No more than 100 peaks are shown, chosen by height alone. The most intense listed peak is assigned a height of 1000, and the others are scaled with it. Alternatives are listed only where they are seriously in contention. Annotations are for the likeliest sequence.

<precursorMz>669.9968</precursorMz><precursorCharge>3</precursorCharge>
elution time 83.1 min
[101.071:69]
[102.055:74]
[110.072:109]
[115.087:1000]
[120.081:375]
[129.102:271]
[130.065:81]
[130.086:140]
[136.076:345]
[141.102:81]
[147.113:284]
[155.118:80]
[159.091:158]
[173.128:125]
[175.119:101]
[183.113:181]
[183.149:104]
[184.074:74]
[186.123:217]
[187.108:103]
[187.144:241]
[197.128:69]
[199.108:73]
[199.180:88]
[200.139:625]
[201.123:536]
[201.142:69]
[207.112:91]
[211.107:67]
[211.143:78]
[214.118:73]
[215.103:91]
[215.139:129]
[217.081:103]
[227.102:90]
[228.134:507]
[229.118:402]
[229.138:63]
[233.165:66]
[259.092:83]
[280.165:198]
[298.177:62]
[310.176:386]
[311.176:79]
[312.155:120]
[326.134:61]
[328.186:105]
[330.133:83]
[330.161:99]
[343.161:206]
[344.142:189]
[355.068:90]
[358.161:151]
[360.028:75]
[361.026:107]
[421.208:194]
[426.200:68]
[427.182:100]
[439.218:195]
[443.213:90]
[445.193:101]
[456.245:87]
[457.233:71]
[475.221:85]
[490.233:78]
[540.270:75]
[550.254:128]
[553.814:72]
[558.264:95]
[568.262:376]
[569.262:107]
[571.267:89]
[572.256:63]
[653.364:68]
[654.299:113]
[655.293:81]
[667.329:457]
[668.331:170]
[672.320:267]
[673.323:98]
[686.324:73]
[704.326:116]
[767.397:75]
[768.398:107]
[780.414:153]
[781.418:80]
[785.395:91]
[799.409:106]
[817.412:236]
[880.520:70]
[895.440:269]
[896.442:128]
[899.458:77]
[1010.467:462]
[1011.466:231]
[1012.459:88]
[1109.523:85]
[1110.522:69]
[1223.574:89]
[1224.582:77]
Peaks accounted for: immonium E at 102.055; y1-H2O at 129.102; y1-NH3 at 130.086; immonium Y at 136.076; y1 at 147.113; a2 at 200.139; a2+i at 201.142; b2-NH3 at 211.107; b2 at 228.134; b2+i at 229.138; y2 at 310.176; y2+i at 311.176; b3-NH3 at 326.134; DIV internal at 328.186; b3 at 343.161; DLD internal at 344.142; VEE internal at 358.161; y3-H2O at 421.208; y3 at 439.218; VDDI internal at 443.213; DLDT internal at 445.193; b4 at 456.245; y4-H2O at 550.254; y4 at 568.262; y4+i at 569.262; b5 at 571.267; b6-NH3 at 655.293; y5 at 667.329; y5+i at 668.331; b6 at 672.320; b6+i at 673.323; b7-H2O at 767.397; y6 at 780.414; y6+i at 781.418; y7 at 895.440; y7+i at 896.442; y8 at 1010.467; y8+i at 1011.466; y10 at 1223.574; y10+i at 1224.582
Candidate: NLDLDTLNVDDIVEEYK
Probability correct: 99%
Runners-up: nothing close
Molecular formula: C87H138N20O34
Theoretical neutral mass: 2006.9684 Da
Precursor error: +0.1 ppm
Intensity explained: 49%
Bonds covered: 14 of 16
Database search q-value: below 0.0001
Protein match: IP13307p (CG15415, Q4V527)
Species: Drosophila melanogaster
Measured neutral mass: 2006.969 Da
Residues whose order the peaks leave open: N1-L2, N8-V9

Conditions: Taxonomy: Drosophila melanogaster. Proteolysis: trypsin. MS2 spectra: HCD, acquired on Q Exactive.